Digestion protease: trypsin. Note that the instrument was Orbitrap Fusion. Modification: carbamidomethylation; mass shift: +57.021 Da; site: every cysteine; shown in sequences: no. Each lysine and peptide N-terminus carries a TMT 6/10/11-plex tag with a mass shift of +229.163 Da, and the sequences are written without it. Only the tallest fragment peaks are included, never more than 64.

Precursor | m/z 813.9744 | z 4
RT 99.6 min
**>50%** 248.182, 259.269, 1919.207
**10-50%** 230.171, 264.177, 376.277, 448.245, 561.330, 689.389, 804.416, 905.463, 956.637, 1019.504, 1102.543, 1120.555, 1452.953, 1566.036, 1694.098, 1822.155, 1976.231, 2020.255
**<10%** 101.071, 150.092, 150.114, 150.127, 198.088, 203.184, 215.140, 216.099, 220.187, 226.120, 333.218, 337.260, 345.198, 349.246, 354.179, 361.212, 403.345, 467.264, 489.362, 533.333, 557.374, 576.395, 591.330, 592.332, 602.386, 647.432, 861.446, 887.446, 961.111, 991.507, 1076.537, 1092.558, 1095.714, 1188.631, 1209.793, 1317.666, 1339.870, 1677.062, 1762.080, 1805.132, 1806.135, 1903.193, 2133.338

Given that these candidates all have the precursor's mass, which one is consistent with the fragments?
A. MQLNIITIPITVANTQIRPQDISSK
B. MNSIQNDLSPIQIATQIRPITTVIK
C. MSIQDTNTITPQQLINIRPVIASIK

MSIQDTNTITPQQLINIRPVIASIK, listed as C. Matched b and y ions stand at 2 for A, 3 for B and 21 for C.

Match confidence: secure, 99%
Ion assignments: Q immonium = 101.071; internal TN-H2O = 198.088; internal TI = 215.140; internal TN = 216.099; internal PQ = 226.120; tag ion = 230.171; a1 = 333.218; internal PQQ = 354.179; b1 = 361.212; y1 = 376.277; b2 = 448.245; internal PQQL = 467.264; y2 = 489.362; a3 = 533.333; b3 = 561.330; y3 = 576.395; y4 = 647.432; b4 = 689.389; b5 = 804.416; b6-H2O = 887.446; b6 = 905.463; y7 = 956.637; a7 = 991.507; b7 = 1019.504; a8 = 1092.558; y8-NH3 = 1095.714; b8-H2O = 1102.543; b8 = 1120.555; b10-NH3 = 1317.666; y10 = 1339.870; y11 = 1452.953; y12 = 1566.036; y13-NH3 = 1677.062; y13 = 1694.098; y14-NH3 = 1805.132; y14-NH3+i = 1806.135; y14 = 1822.155; y15 = 1919.207; y16 = 2020.255; y17 = 2133.338